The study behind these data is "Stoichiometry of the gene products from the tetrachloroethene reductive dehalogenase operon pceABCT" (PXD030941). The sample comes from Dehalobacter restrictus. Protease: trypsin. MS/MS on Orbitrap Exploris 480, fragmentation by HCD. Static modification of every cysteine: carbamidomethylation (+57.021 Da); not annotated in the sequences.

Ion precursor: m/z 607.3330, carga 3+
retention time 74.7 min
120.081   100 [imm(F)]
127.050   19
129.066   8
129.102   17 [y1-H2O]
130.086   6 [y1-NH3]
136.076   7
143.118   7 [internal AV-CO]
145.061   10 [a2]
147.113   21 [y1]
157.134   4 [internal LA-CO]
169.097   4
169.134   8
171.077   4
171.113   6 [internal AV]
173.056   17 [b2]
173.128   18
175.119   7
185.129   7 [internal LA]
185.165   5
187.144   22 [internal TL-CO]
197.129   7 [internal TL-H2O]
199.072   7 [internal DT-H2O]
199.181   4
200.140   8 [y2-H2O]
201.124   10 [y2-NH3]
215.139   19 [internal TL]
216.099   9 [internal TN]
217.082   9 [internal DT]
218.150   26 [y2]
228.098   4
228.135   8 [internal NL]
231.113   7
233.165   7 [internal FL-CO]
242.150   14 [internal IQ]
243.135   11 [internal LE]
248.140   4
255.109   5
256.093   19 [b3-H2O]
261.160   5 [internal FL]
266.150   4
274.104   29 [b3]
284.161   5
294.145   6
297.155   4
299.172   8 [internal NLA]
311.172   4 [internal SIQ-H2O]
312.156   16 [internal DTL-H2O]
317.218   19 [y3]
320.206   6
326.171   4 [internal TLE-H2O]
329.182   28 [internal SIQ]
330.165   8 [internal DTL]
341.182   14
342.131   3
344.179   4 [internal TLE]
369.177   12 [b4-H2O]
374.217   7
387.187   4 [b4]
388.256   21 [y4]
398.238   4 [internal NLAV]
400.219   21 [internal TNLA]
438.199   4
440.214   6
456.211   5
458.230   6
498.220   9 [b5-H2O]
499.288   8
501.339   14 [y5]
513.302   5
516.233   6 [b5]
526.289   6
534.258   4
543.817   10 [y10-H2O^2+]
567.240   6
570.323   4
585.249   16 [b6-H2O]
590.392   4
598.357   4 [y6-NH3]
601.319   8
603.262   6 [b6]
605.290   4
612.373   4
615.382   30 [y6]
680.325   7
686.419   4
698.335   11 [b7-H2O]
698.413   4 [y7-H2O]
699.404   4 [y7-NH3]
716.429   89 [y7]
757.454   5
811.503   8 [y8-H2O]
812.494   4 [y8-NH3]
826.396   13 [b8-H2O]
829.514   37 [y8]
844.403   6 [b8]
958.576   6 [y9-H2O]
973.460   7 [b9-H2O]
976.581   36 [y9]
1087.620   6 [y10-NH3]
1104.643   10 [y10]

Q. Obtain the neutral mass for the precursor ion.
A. It is 1818.977 Da, since (m/z − 1.00728) × 3 gives that value.

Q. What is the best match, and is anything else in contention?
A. GDTLESIQFLTNLAVAK
ID confidence: confident, 99%

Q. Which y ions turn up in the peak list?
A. y1, y2, y3, y4, y5, y6, y7, y8, y9 and y10.

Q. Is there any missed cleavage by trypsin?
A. No missed cleavages.

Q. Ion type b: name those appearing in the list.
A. b2, b3, b4, b5, b6 and b8.